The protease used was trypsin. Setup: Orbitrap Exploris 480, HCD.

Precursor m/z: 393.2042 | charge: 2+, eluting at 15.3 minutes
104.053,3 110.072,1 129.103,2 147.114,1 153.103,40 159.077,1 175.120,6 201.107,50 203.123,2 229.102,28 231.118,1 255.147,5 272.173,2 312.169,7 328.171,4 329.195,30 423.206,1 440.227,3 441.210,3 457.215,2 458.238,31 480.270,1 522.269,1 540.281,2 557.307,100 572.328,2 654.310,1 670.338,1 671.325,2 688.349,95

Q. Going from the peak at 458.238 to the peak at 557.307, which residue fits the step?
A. The interval measures 99.069 and matches valine (V), residue mass 99.068.

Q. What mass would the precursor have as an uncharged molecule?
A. Result 784.394 Da; calc: (m/z − 1.00728) × 2.

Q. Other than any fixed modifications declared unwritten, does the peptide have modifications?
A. No, nothing to report.

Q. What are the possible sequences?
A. PMVEGPR (0.99)

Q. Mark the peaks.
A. 104.05 imm M; 175.12 y1+; 201.11 a2+; 203.12 MV-CO internal; 229.10 b2+; 231.12 MV internal; 255.15 y2-NH3+; 272.17 y2+; 312.17 y3-NH3+; 328.17 b3+; 329.20 y3+; 440.23 y4-H2O+; 441.21 y4-NH3+; 457.22 b4+; 458.24 y4+; 540.28 y5-NH3+; 557.31 y5+; 670.34 y6-H2O+; 671.33 y6-NH3+; 688.35 y6+

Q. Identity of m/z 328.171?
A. What appears at m/z 328.171 is b3+, namely the first 3 residues (PMV), charge 1+.

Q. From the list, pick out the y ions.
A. y1, y2, y3, y4, y5 and y6.

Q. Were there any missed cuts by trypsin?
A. It has none.

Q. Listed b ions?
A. b2, b3 and b4.